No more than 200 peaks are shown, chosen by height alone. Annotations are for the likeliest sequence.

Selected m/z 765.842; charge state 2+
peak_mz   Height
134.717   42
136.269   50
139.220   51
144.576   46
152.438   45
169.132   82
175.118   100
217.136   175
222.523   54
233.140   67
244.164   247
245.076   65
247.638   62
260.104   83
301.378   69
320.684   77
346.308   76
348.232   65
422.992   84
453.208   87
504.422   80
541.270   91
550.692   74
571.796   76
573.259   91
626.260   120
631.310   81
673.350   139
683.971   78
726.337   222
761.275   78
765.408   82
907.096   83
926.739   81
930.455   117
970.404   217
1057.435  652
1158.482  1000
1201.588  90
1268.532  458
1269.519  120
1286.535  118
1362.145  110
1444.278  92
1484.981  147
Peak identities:
y1	175.12
y3	453.21
y6	726.34
y8	970.40
y9	1057.44
y10	1158.48
y11	1286.54
y11-H2O	1268.53
y11-NH3	1269.52
a2	217.14
int(ED)	245.08
int(MQ)	260.10
Top candidate: IMQTSEDSSVYDR
Match probability: 99%
Other possibilities: -
Formula: C62H99N17O26S
Calculated mass: 1529.6668 Da
Explained intensity: 54%
Bonds covered: 7 of 12
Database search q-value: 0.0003
Residues the ladder does not order: I1-M2, E6-D7, S8-V10, Y11-D12

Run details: The sample under study is from Arabidopsis thaliana. The sample: strain: Col-0; extract: anti-YFP co-immunoprecipitate. Proteolysis was carried out with trypsin. Instrument: Q Exactive. These are deconvoluted peaks, so an ion of higher charge, the precursor included, can appear at its 1+ m/z.